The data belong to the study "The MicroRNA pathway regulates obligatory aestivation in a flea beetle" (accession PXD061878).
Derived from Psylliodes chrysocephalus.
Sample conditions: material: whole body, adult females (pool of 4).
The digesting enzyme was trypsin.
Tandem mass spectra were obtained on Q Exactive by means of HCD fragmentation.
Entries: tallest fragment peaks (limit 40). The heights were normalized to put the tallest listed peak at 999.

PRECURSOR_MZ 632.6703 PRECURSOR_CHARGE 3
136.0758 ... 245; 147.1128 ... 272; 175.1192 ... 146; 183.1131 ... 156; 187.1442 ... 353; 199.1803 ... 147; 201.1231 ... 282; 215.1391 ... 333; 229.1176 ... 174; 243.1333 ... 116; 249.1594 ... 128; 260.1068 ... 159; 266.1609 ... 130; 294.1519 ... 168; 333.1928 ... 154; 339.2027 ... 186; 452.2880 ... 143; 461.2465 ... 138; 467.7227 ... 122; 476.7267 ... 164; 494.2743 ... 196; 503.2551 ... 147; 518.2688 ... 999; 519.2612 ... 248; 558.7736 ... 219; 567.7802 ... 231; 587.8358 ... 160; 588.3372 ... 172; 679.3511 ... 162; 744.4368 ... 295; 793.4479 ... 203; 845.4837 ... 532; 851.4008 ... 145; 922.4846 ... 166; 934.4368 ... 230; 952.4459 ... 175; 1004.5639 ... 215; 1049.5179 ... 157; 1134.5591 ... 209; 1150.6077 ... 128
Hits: {"(+57.02)-HVTVGQDGTVTIIGTQGR": "45%", "H(+57.02)VTVGQDGTVTIIGTQGR": "25%"}
Matched peaks (best match): 518.2688 (y5); 845.4837 (y8); 187.1442 (internal TI-CO); 215.1391 (internal TI); 744.4368 (y7); 201.1231 (internal VT); 567.7802 (b11-H2O^2); 934.4368 (b9-H2O); 1134.5591 (b11-H2O); 494.2743 (b4); 952.4459 (b9); 294.1519 (b2); 476.7267 (b9^2); 679.3511 (b6); 183.1131 (internal VT-H2O); 175.1192 (y1); 851.4008 (b8); 461.2465 (y4); 266.1609 (a2); 467.7227 (b9-H2O^2)